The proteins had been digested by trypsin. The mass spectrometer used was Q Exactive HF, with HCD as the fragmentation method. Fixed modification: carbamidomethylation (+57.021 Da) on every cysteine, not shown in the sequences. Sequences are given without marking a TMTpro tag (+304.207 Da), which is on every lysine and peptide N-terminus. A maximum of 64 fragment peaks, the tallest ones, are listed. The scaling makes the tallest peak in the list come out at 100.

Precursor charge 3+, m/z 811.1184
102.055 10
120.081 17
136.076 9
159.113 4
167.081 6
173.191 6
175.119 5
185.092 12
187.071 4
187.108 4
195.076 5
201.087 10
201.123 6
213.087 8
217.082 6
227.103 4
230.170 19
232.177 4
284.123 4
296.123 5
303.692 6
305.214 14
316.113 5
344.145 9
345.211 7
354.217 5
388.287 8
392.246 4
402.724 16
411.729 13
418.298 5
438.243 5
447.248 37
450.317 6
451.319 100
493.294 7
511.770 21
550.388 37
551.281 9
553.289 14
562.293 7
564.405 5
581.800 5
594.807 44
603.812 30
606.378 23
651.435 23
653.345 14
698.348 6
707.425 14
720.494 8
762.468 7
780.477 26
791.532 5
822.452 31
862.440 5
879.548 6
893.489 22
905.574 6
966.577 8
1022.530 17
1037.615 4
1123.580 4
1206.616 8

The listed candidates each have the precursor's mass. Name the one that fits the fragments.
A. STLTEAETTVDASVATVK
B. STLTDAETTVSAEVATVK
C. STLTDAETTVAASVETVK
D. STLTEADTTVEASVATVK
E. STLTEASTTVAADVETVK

Candidate C: STLTDAETTVAASVETVK. Compare the matched b and y ions: 7 for A, 11 for B, 15 for C, 9 for D and 9 for E.

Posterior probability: 99%
What each peak is: 451.319 y1, 550.388 y2, 822.452 b5, 780.477 y4, 606.378 b3, 651.435 y3, 893.489 b6, 1022.530 b7, 305.214 tag ion, 707.425 b4, 201.087 internal AE, 102.055 E immonium, 1206.616 b9-18, 966.577 y6, 493.294 b2, 762.468 y4-18, 201.123 internal TV, 879.548 y5, 217.082 internal TD, 316.113 internal DAE, 1123.580 b8, 1037.615 y7, 187.071 internal DA, 392.246 b1, 159.113 internal SV-28, 187.108 internal SV